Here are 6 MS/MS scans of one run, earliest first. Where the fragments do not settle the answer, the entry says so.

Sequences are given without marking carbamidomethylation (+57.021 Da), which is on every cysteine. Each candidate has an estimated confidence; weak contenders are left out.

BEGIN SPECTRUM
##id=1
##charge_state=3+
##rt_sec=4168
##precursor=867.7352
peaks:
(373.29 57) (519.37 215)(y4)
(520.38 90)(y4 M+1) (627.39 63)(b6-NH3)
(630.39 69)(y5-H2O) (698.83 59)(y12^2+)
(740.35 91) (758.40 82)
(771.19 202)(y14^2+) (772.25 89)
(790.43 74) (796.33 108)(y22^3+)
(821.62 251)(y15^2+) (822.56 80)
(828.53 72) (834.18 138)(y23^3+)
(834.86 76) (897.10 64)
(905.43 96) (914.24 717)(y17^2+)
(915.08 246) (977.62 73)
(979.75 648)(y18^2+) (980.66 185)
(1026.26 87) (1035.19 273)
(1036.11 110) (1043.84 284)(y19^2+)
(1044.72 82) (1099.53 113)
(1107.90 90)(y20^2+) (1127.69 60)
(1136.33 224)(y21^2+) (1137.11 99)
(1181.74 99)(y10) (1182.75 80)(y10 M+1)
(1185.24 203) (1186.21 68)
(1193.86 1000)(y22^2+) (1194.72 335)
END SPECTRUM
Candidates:
- TNN(+0.98)GQQMGQTGSSQGFESLEPFKK, tentative
- TNNGQQ(+0.98)MGQTGSSQGFESLEPFKK, speculative
- TNNGQQMGQ(+0.98)TGSSQGFESLEPFKK, speculative
- TNNGQ(+0.98)QMGQTGSSQGFESLEPFKK, speculative
The fragments leave the site open.

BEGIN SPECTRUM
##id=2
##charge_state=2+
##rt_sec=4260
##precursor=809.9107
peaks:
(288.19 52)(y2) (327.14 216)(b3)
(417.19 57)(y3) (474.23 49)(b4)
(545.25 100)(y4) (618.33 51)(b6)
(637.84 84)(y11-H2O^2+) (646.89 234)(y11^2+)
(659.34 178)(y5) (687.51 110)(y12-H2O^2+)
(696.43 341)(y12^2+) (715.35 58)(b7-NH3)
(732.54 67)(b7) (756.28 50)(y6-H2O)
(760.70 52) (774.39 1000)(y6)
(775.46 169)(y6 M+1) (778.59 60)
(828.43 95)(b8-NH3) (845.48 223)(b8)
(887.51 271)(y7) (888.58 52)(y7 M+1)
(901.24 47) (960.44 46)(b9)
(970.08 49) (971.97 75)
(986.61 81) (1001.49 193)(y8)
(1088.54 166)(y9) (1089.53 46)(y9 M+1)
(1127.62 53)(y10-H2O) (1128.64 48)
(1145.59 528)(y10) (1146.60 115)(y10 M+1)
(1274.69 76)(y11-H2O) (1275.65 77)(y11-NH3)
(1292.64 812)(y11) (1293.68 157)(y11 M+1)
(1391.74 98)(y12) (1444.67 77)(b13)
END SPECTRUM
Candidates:
- NLVFGSNIN(+0.98)NQEIR, firm

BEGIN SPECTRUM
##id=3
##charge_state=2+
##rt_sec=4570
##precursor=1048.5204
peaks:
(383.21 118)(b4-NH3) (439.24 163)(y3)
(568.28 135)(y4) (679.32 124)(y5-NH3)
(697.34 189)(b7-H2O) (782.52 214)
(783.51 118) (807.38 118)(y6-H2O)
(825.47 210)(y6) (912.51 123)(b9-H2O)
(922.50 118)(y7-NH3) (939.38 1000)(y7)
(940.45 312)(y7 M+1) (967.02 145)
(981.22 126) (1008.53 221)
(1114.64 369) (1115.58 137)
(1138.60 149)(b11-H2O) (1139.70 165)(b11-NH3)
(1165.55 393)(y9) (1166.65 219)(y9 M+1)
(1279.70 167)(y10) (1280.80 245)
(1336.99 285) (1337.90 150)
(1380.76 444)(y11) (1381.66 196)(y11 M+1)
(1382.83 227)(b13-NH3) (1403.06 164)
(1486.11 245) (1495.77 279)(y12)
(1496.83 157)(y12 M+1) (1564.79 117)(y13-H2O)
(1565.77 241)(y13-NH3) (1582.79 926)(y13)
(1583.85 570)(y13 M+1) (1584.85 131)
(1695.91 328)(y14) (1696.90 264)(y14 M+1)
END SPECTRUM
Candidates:
- QGTIISDTNLLNEQEYEK selected as M+1, firm

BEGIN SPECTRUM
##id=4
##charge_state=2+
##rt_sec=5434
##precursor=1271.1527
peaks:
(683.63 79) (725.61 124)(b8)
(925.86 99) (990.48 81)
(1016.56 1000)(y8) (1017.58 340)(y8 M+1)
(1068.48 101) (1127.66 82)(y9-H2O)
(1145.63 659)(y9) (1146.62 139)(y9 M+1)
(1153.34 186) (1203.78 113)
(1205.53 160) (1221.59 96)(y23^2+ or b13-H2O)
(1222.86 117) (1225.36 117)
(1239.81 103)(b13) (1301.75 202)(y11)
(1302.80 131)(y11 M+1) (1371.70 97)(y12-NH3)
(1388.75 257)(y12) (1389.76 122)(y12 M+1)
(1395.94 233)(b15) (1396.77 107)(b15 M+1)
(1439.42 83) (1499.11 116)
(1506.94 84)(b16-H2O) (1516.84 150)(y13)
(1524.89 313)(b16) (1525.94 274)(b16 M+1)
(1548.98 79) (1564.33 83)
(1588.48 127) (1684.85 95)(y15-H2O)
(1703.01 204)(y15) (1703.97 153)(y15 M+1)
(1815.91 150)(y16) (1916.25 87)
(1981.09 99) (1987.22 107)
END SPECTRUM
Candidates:
- VLDGAVAVLDAQSGVEPQTETVWR selected as M+1, good

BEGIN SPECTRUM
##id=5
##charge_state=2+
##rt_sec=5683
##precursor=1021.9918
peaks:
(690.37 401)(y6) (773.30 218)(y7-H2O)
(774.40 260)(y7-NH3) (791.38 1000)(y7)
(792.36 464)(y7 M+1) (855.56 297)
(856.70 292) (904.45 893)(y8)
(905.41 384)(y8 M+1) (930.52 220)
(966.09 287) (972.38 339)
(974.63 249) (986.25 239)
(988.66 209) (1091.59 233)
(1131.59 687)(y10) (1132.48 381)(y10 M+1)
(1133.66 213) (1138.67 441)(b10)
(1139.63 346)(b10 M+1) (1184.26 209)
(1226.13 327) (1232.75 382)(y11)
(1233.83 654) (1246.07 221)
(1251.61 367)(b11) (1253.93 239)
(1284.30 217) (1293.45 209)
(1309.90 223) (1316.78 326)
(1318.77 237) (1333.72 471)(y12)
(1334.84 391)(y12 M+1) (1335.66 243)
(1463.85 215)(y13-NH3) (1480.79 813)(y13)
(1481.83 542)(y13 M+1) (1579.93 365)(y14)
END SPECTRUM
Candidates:
- DEAFVFTTNLLTDENGQK selected as M+1, good

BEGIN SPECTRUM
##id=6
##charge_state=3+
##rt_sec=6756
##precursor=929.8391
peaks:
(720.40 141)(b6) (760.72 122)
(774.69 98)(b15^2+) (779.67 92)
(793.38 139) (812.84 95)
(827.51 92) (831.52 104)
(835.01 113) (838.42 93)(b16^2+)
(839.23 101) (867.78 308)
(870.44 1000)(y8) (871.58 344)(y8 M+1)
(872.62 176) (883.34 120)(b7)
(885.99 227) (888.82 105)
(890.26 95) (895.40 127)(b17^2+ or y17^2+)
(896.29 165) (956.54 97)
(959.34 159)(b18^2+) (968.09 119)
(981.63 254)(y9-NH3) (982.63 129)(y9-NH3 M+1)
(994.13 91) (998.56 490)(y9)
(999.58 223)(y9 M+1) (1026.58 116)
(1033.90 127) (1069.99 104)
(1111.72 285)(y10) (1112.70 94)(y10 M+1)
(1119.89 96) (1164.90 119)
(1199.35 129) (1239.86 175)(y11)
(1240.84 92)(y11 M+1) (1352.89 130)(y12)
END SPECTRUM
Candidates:
- KVDDYVYGGGPGLLLQIQPVVDALEK selected as M+1, good

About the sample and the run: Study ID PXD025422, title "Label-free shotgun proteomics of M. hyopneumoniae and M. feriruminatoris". The study's record names Mesomycoplasma hyopneumoniae 232 and Mycoplasma feriruminatoris. Whole-proteome label-free shotgun comparison of a slow-growing mycoplasma (M. hyopneumoniae) and a fast-growing one (M. feriruminatoris) to study proteome features linked to growth rate. Cells of each species were grown in their own medium, lysed with urea or SDS buffer, with two biological replicates per condition and species. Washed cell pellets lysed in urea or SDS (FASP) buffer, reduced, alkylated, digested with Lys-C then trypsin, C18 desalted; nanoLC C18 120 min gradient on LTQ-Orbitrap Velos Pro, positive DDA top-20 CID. Conditions of this sample: strain: 232; material: cells; medium: Hayflick medium without glucose with 0.5% sodium pyruvate; time: 48 h growth. Digested with trypsin. The peptide ions were fragmented by CID; the mass spectrometer was LTQ Orbitrap Velos. MS2 resolution: low (0.5 m/z tolerance).